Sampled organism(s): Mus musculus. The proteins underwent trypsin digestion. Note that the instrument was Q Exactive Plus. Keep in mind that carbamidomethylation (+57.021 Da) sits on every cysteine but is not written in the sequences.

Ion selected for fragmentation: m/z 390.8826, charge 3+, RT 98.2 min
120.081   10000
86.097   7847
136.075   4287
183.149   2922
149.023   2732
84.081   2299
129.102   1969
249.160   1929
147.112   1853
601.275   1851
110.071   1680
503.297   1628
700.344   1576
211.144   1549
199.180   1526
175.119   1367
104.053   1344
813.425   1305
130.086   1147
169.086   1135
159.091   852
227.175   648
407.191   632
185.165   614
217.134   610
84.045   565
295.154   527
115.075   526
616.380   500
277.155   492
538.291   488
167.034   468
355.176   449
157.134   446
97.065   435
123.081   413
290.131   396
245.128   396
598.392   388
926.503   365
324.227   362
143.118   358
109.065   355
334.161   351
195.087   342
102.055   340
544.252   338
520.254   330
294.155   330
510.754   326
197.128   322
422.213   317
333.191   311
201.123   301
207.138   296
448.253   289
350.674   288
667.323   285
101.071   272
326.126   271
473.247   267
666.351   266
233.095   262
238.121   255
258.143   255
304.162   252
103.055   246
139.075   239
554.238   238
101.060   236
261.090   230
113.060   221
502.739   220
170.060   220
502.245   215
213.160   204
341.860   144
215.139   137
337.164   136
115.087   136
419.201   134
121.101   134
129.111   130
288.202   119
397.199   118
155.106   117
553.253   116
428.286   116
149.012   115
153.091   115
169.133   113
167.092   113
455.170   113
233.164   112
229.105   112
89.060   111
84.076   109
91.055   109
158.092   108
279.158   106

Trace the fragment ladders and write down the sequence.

Taking the precursor at m/z 390.8826 with its charge of 3+, we get a neutral mass of 1169.626 Da.

y series, C-terminal end first, starting from the mass of water plus a proton (19.018):
y1 147.112: +128.094 = K
y3 407.191: +260.079 = perhaps E + M (order unknown)
y4 544.252: +137.061 = H
y5 601.275: +57.023 = G
y6 700.344: +99.069 = V
y7 813.425: +113.081 = L/I
y8 926.503: +113.078 = L/I
Taking the last y ion from MH+ leaves 244.13 = perhaps F + P, or L/I + M (order unknown)

Together the steps give <gap 244.13>LLVGH<gap 260.079>K, with each open stretch written as its mass. L = Leu or Ile.

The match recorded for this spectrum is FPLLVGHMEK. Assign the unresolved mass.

244.13: FP, 244.121 by calculation
260.079: ME, 260.083 by calculation
Whole peptide: calculated 1169.627 Da, measured 1169.626.

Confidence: very strong
Peak annotations: 147.112 y1, 407.191 y3, 544.252 y4, 601.275 y5, 700.344 y6, 350.674 y6^2, 813.425 y7, 926.503 y8, 341.860 y9^3, 245.128 b2, 129.102 y1-H2O, 130.086 y1-NH3, 258.143 y2-H2O, 217.134 a2, 167.092 internal GH-CO, 183.149 internal PL-CO, 185.165 internal LV-CO, 195.087 internal GH, 199.180 internal LL-CO, 211.144 internal PL, 213.160 internal LV, 227.175 internal LL, 233.095 internal ME-CO, 261.090 internal ME, 294.155 internal VGH, 324.227 internal PLL, 326.126 internal GHM, 455.170 internal GHME, 84.045 immonium E-H2O, 84.081 immonium K-NH3, 86.097 immonium L/I, 102.055 immonium E, 104.053 immonium M, 110.071 immonium H, 120.081 immonium F